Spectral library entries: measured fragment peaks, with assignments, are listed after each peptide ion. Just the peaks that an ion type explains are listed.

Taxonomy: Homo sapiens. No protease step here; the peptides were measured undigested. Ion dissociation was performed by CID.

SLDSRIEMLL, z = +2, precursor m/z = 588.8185
[245.186,10] y(2)
[466.728,12] b(8)(2+)
[514.266,32] b(9)-H2O(2+)
[523.271,100] b(9)(2+)
[672.371,10] b(6)
[801.412,25] b(7)
[914.437,11] b(8)-H2O
[932.450,48] b(8)
[976.518,10] y(8)
[1045.536,18] b(9)
Match probability: 98%